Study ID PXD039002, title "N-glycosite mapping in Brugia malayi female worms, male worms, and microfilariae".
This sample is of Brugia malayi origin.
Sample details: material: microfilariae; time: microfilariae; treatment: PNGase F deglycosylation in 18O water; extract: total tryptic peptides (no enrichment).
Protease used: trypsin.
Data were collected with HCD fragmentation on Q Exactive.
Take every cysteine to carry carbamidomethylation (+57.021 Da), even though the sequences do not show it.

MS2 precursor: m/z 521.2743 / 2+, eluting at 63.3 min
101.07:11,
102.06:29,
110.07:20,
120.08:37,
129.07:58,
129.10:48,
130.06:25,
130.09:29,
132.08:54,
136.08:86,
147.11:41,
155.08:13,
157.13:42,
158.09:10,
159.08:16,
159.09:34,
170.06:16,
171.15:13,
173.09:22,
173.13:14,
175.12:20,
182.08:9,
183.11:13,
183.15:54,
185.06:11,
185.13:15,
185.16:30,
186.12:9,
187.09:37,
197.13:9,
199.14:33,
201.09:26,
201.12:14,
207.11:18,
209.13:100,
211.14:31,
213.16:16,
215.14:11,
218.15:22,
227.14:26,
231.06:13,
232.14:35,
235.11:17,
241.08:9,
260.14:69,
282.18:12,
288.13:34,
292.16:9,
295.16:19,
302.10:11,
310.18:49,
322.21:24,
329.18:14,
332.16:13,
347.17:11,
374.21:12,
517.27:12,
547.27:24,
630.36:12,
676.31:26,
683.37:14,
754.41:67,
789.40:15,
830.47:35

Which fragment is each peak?
immonium Y = 136.08, a2 = 260.14, y6 = 754.41, y2 = 310.18, y1-18 = 129.10, y1 = 147.11, immonium W = 159.09, b2 = 288.13, y1-17 = 130.09, y5 = 683.37, AYP internal = 332.16, YPI internal = 374.21, y2-18 = 292.16

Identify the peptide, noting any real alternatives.
TWAYPIYK
ID confidence: probable